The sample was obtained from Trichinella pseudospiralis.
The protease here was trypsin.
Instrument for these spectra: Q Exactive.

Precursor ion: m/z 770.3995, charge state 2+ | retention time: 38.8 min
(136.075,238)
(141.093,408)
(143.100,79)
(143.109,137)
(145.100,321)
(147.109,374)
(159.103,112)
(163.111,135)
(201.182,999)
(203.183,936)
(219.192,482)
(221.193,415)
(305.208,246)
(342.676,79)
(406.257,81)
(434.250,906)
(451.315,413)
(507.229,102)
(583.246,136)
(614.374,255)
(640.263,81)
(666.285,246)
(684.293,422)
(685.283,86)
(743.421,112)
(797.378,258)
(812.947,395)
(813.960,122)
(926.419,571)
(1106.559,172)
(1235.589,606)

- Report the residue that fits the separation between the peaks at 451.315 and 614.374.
  Difference 163.059, in line with tyrosine (Y) (residue mass 163.063).

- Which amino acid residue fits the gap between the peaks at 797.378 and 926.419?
  A residue mass of 129.043, that of glutamate (E), matches the observed gap of 129.041.

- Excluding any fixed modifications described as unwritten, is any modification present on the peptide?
  Yes, record an iTRAQ 8-plex tag on the N-terminus, methylthio (MMTS) blocking on C2 and an iTRAQ 8-plex tag on K7.

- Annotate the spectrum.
  m/z 136.075: imm(Y)
m/z 305.208: tag ion
m/z 406.257: a1+
m/z 434.250: b1+
m/z 451.315: y1+
m/z 583.246: b2+
m/z 614.374: y2+
m/z 666.285: b3-H2O+
m/z 684.293: b3+
m/z 743.421: y3+
m/z 797.378: b4+
m/z 926.419: b5+
m/z 1106.559: y6+

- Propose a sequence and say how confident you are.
  (itraq8)-EC(mmts)TIEYK(itraq8) (secure, 99%)